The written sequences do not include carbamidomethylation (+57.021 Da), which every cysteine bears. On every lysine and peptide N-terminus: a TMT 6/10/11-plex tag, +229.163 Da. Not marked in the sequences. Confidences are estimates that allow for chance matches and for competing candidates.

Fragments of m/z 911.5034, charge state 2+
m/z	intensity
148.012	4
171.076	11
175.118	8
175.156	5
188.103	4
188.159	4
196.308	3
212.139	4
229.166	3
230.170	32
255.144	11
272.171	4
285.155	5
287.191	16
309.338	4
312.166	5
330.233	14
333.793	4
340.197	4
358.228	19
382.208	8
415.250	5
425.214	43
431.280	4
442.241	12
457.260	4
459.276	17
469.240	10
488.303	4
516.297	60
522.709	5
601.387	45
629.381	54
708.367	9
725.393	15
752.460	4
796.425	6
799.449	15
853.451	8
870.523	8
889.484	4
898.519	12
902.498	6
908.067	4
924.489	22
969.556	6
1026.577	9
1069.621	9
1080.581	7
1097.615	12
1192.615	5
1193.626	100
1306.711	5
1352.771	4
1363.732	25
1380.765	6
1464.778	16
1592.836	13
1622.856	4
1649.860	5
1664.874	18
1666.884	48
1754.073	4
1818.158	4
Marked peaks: 175.12 = y(1) +R | 272.17 = y(2) +P | 442.24 = y(4) +P[+15.9949]G | 725.39 = y(7) +P[+15.9949]GL | 796.43 = y(8) +A | 853.45 = y(9) +G | 924.49 = y(10) +A | 1080.58 = y(12) +GV | 1193.63 = y(13) +P[+15.9949] | 1306.71 = y(14) +L | 1363.73 = y(15) +G | 1464.78 = y(16) +T | 287.19 = b(1) +G | 358.23 = b(2) +A | 459.28 = b(3) +T | 516.30 = b(4) +G | 629.38 = b(5) +L | 799.45 = b(7) +P[+15.9949]G | 898.52 = b(8) +V | 969.56 = b(9) +A | 1026.58 = b(10) +G | 1097.62 = b(11) +A | 1380.77 = b(14) +P[+15.9949]GL | 255.14 = y(2)-17 | 312.17 = y(3)-17 | 425.21 = y(4)-17 | 708.37 = y(7)-17 | 330.23 = a(2) | 431.28 = a(3) | 488.30 = a(4) | 601.39 = a(5) | 870.52 = a(8) | 1069.62 = a(11) | 1352.77 = a(14) | 902.50 = prec-18^2+ | 171.08 = int(P[+15.9949]G) | 285.16 = int(GVAG) | 469.24 = int(P[+15.9949]GVAGA) | 230.17 = whole tag
Candidates:
1. GATGLP[+15.9949]GVAGAP[+15.9949]GLP[+15.9949]GPR, 75%
2. something unlisted, 25%

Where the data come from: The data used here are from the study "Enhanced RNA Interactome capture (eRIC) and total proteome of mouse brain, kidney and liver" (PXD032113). Origin (species): Mus musculus. Conditions of this sample: strain: C57BL/6J; genotype: wild type. The protease used was trypsin. Instrument of acquisition: Orbitrap Fusion Lumos.